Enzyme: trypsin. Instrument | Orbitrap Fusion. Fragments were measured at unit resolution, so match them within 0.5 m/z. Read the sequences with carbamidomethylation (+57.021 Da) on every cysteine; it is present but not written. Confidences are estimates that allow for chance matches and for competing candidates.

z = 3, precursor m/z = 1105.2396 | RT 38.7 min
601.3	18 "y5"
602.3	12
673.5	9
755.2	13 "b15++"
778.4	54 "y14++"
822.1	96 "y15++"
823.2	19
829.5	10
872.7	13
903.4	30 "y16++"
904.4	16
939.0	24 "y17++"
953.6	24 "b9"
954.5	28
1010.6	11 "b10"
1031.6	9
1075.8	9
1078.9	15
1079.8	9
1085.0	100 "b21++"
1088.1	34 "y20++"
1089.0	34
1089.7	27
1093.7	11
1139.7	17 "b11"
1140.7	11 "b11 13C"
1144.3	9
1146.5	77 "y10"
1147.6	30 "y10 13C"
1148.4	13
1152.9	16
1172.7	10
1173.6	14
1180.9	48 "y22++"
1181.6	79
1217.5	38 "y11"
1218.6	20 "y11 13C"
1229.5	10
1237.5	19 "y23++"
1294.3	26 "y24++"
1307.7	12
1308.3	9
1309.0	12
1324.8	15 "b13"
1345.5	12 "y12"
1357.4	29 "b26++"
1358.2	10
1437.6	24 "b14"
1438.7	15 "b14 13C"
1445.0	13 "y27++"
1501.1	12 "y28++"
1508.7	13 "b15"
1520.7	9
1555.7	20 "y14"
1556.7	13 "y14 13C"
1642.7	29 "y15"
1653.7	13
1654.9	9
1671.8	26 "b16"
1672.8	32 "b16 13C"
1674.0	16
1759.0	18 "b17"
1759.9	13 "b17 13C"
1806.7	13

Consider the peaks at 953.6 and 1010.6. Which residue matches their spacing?
The spacing of 57.0 matches glycine (G), whose residue mass is 57.0.

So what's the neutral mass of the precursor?
From (m/z − 1.00728) × 3 we get 3312.697 Da.

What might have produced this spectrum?
QAIIDSVLLGEGQLAYSPLQAGPYNNPDIEK (confidence 0.98)